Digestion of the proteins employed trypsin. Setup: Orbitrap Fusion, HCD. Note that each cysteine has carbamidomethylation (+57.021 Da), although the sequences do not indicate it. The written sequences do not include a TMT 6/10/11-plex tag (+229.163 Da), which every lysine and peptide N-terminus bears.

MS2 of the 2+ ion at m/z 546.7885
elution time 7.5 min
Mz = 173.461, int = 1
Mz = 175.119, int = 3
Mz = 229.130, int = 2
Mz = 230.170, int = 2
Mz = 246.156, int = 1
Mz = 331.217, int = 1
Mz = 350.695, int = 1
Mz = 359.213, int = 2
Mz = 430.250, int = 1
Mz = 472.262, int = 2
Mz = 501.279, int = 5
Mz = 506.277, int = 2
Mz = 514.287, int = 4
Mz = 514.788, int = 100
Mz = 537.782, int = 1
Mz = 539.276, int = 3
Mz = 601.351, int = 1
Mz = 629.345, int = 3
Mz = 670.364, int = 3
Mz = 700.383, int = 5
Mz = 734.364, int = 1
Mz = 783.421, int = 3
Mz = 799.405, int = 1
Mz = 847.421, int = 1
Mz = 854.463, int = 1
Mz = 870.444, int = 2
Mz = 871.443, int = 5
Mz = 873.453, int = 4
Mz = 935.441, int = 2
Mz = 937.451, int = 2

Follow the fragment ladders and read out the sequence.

The precursor m/z of 546.7885 at charge 2+ translates to a neutral mass of 1091.562 Da.

y ladder, read from the C-terminal end, beginning with water plus a proton (19.018):
y1 175.119: +156.101 = R
y2 246.156: +71.037 = A
y? 734.364: +488.208 = a stretch of undetermined residues
Beyond the last y ion, up to the whole peptide (MH+): 358.21 = E with the terminal +229.16

With a proton (1.007) as the starting point, the b ladder from the N-terminus reads:
b1 359.213: +358.206 = E with the terminal +229.16
b2 430.250: +71.037 = A
b4 629.345: +199.095 = a gap that fits A + Q (order open)
b5 700.383: +71.038 = A
b6 847.421: +147.038 = M(+15.99)
MH+ - H2O - last b ion: 227.14 = a gap that fits A + R, or L/I + N, or Q + V (order open)

Reading, N- to C-terminus: EA[199.095 Da]AM[+15.9949]AR (unresolved stretches are given as masses).

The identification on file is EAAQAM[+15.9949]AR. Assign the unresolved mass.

199.095 Da is AQ, whose residues add up to 199.096.
The peptide's calculated mass is 1091.560 Da.

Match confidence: very strong
Ions assigned:
| m/z | ion |
|---|---|
| 514.788 | p-CH4SO++ |
| 700.383 | b5 |
| 629.345 | b4 |
| 175.119 | y1 |
| 670.364 | y7-CH4SO |
| 783.421 | b6-CH4SO |
| 230.170 | intact tag |
| 359.213 | b1 |
| 229.130 | y2-NH3 |
| 537.782 | p-H2O++ |
| 601.351 | a4 |
| 847.421 | b6 |
| 331.217 | a1 |
| 430.250 | b2 |
| 734.364 | y7 |
| 246.156 | y2 |